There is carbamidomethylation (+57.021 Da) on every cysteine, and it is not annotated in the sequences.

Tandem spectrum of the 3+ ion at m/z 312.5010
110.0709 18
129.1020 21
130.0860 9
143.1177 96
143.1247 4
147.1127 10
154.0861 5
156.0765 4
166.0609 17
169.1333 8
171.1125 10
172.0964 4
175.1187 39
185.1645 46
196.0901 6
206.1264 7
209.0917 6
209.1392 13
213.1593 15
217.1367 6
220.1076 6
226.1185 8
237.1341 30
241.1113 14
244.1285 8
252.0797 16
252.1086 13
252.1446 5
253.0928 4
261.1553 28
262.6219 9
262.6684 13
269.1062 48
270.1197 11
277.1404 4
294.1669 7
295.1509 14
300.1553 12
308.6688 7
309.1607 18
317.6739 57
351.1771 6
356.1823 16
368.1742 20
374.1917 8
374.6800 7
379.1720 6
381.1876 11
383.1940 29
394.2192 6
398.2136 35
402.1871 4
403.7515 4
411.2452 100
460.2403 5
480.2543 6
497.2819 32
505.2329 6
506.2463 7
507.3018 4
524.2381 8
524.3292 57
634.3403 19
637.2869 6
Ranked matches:
1. GLMHVHNK 99%
Modified residues: none
Calculated mass: 934.4807 Da
Protein match: Glucosamine-6-phosphate deaminase 2 (GNPDA2, Q8TDQ7)
Position in protein: 257-264
Neutral mass: 934.481 Da
Order taken from the database: G1-L2
Ion assignments: 143.12 a2, 317.67 y5++, 398.21 y3, 497.28 y4, 383.19 y6++, 261.16 y2, 129.10 y1-H2O, 368.17 int MHV, 634.34 y5, 110.07 imm(H), 309.16 y5-NH3++, 381.19 y3-NH3, 147.11 y1, 171.11 b2, 130.09 y1-NH3, 374.19 int HVH, 244.13 y2-NH3, 374.68 y6-NH3++, 351.18 int VHN, 480.25 y4-NH3, 220.11 b4++, 505.23 int MHVH

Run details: Derived from Homo sapiens. Sample details: clinical group: histologically normal; time: adult; material: ovary; extract: basic reversed-phase peptide fractionation; method: basic reversed-phase fractionation, LTQ Orbitrap Elite; fraction: 04. Proteolysis: trypsin. For these spectra the fragmentation method was HCD.